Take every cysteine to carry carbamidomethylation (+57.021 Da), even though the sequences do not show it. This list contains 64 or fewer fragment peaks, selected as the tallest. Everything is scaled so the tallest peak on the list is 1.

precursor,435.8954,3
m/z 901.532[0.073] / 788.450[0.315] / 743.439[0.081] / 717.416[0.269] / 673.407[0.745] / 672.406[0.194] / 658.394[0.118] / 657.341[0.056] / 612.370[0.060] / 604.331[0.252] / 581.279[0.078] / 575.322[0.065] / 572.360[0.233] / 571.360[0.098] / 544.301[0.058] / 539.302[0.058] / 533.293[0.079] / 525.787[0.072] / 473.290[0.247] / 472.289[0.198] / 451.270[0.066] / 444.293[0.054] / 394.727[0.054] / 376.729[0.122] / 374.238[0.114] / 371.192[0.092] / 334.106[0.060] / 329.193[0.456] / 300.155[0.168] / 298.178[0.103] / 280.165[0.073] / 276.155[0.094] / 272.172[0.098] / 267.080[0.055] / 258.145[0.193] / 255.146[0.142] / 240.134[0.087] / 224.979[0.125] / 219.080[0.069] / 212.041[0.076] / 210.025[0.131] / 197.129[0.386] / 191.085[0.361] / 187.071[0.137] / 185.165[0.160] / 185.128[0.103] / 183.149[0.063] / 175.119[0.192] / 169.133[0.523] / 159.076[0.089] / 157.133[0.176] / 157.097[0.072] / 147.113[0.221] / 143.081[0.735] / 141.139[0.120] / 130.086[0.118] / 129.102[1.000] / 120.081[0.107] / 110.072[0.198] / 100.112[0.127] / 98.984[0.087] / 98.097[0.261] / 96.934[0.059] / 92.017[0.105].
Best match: SMDALALAEKEK, probability 99%
Calculated monoisotopic mass: 1304.6646 Da | Mass error: -0.2 ppm | Backbone bonds with an ion: 9 of 11
Peak identities: y1-H2O+ at 129.102 | y1-NH3+ at 130.086 | y1+ at 147.113 | a2+ at 191.085 | b2+ at 219.080 | y2-H2O+ at 258.145 | y2+ at 276.155 | internal DAL at 300.155 | b3+ at 334.106 | internal DALA at 371.192 | y7++ at 394.727 | y8++ at 451.270 | y4+ at 533.293 | y10++ at 544.301 | y5+ at 604.331 | y6+ at 717.416 | y7+ at 788.450 | y8+ at 901.532

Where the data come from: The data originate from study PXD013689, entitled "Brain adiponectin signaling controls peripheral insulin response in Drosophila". Sample organism: Drosophila melanogaster. Co-immunoprecipitation mass spectrometry was used to find endogenous interactors of the Drosophila adiponectin receptor (AdipoR). Myc-tagged AdipoR was pulled down with anti-Myc beads from larvae that express it ubiquitously. Wild-type larvae and larvae expressing an unrelated Myc-tagged seven-pass membrane protein (Smo-myc) served as negative controls, and co-expression with human adiponectin served as a positive control, each in triplicate. Anti-Myc µMACS immunoprecipitation from whole larval lysate, SDS elution, trypsin digestion, nanoLC-MS/MS on EASY-nLC 1000 with Q Exactive Plus; Mascot/Proline identification, spectral-count quantification with an edgeR negative-binomial test. Sample details: material: whole larvae lysate; extract: anti-Myc immunoprecipitation. The enzyme used for digestion was trypsin.